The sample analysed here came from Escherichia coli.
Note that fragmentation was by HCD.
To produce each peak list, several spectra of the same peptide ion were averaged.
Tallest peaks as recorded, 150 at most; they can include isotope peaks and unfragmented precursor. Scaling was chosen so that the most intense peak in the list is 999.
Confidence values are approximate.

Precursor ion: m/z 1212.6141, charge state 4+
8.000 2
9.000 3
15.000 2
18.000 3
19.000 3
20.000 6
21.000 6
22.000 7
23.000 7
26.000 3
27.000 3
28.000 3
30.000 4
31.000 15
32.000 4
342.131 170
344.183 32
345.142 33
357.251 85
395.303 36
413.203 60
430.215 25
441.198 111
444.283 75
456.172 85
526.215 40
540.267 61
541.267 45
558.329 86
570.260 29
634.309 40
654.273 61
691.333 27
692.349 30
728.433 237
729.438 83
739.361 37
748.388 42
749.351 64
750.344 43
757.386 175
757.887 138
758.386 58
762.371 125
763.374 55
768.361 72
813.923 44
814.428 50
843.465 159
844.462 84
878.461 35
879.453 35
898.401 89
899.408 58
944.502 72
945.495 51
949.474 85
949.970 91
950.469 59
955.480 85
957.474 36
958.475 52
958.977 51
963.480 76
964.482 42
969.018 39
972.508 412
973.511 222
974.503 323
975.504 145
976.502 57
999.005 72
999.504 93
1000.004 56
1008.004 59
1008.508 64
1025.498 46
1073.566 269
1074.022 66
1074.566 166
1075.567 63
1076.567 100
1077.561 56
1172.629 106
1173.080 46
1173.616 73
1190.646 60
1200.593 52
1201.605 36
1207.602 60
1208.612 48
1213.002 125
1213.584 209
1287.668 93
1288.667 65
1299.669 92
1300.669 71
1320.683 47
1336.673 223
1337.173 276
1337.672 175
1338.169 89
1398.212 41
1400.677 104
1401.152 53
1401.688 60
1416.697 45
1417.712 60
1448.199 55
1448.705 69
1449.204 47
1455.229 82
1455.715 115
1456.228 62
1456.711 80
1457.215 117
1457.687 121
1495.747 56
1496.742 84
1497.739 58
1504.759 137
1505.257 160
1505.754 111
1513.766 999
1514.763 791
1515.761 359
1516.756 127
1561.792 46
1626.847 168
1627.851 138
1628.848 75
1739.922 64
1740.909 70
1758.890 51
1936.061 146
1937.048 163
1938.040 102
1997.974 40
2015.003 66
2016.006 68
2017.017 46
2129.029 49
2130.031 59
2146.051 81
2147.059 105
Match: QRYWGAPIPMVTLEDGTVMPTPDDQLPVILPEDVVMDGINSPIK
Probability correct: 0.98
Other contenders: none
Mods: none; Chemical formula: C217H344N52O67S3; Calculated monoisotopic mass: 4846.4272 Da; Residues the ladder does not order: Q1-W4, P9-M10, T12-D15, G16-T17, P20-L26, P27-V28, L30-P31, G38-I39, P42-K44
Peak labels: internal PED 342.131, internal TLE 344.183, y3 357.251, b7^2 430.215, internal PEDV 441.198, y4 444.283, internal PDDQ 456.172, internal PTPDD 526.215, internal PEDVV 540.267, internal PEDVV+i 541.267, y5 558.329, b4 634.309, internal PTPDDQ 654.273, b5 691.333, b12-NH3^2 692.349, y7 728.433, y7+i 729.438, b13-H2O^2 748.388, b6 762.371, b6+i 763.374, y15^2 813.923, y15^2+i 814.428, y8 843.465, y8+i 844.462, b15^2 879.453, a8 944.502, a8+i 945.495, b17-H2O^2 949.474, b17-H2O^2+i 949.970, b17-H2O^2+2i 950.469, b8-NH3 955.480, y9-NH3 957.474, b17^2 958.475, b17^2+i 958.977, b8 972.508, b8+i 973.511, y9 974.503, y9+i 975.504, y9+2i 976.502, b18-H2O^2 999.005, b18-H2O^2+i 999.504, b18-H2O^2+2i 1000.004, b18^2 1008.004, b18^2+i 1008.508, y10 1073.566, y10+i 1074.566, y10+2i 1075.567, y11 1172.629, y11+i 1173.616, b10 1200.593, b10+i 1201.605, y12 1287.668, y12+i 1288.667, b11 1299.669, b11+i 1300.669, y13 1416.697, y13+i 1417.712, b26-NH3^2 1448.199, b26-NH3^2+i 1448.705, b26-NH3^2+2i 1449.204, y15 1626.847, y15+i 1627.851, y15+2i 1628.848, y16 1739.922, y16+i 1740.909, y18 1936.061, y18+i 1937.048, y18+2i 1938.040, b18-NH3 1997.974, b18 2015.003, b18+i 2016.006, b18+2i 2017.017, b19-NH3 2129.029, b19-NH3+i 2130.031, b19 2146.051, b19+i 2147.059